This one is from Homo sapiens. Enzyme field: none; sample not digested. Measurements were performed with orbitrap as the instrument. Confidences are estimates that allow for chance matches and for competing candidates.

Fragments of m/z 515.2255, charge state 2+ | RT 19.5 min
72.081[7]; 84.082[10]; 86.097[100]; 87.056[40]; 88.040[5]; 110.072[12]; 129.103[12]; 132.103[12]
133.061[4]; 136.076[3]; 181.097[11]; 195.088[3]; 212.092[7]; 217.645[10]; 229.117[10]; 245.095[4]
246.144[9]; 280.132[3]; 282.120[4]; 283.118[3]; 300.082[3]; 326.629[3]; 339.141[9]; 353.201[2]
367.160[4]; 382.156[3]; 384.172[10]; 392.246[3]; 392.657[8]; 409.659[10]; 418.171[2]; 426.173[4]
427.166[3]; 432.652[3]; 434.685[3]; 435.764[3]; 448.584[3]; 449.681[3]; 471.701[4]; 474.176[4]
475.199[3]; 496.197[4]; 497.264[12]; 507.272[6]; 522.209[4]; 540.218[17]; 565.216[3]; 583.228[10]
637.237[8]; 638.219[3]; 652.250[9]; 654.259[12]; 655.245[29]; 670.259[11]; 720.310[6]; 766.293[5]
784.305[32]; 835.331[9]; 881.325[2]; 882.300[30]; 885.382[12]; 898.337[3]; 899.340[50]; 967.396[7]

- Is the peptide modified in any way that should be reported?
  Yes, this peptide carries oxidation on M1.

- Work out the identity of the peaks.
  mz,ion
86.097,imm L/I
87.056,imm N
110.072,imm H
132.103,y1
181.097,b2-CH4SO
229.117,y2-NH3
245.095,b2
246.144,y2
326.629,b7-H2O++
339.141,HGGS internal
382.156,b3
384.172,y8-H2O++
392.657,b8++
449.681,b9++
496.197,b5
565.216,b6-H2O
583.228,b6
652.250,b7-H2O
670.259,b7
720.310,b8-CH4SO
766.293,b8-H2O
784.305,b8
881.325,b9-NH3
898.337,b9

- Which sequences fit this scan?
  1. M[Oxidation]PHGGSSNNL: 99%

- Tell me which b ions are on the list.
  b2, b3, b5, b6, b7, b8 and b9.

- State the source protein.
  Serine/threonine-protein kinase Nek6 (NEK6, Q9HC98), residues 8 to 17.

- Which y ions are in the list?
  y1 and y2.